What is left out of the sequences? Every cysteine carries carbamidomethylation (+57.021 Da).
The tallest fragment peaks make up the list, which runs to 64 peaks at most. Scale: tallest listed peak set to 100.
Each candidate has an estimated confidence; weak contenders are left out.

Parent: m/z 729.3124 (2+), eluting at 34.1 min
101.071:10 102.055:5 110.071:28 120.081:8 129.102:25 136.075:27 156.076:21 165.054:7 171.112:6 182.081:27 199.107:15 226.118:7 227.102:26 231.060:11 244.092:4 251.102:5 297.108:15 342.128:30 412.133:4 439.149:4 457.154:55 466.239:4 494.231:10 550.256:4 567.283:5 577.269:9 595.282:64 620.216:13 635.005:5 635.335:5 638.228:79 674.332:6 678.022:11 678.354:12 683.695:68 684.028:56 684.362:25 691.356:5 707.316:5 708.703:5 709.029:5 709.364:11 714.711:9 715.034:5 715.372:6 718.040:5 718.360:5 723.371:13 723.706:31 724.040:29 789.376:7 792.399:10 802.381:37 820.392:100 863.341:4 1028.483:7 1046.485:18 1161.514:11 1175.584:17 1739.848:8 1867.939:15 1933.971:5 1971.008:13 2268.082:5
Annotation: 182.08: y1 +Y | 297.11: y2 +D | 412.13: y3 +D | 638.23: y5 +PE | 863.34: y7 +PQ | 494.23: b4 | 595.28: b5 +T | 820.39: b7 +PQ | 1046.49: b9 +PE | 1161.51: b10 +D | 620.22: y5-18 | 577.27: b5-18 | 802.38: b7-18 | 1028.48: b9-18 | 466.24: a4 | 567.28: a5 | 792.40: a7 | 171.11: internal TP-28 | 199.11: internal TP | 226.12: internal PQ | 227.10: internal PE | 231.06: internal DD | 244.09: internal NE | 342.13: internal PED | 457.15: internal PEDD | 101.07: imm. Q | 102.06: imm. E | 110.07: imm. H | 136.08: imm. Y
Proposed peptides:
1. LNEHTPQPEDDY: very high
Modified residues: none
Elemental formula: C62H88N16O25
Calculated monoisotopic mass: 1456.6107 Da
Share of listed intensity explained: 58%
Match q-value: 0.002
Observed mass: 1456.610 Da
Residues the ladder does not order: L1-H4, P6-Q7, P8-E9

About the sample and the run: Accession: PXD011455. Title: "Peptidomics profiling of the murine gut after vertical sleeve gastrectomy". Taxon: Mus musculus. The sample: extract: 80% acetonitrile supernatant, HLB solid phase extraction, reduced and alkylated peptides. Enzyme: none (no digestion step). Note that the instrument was Q Exactive.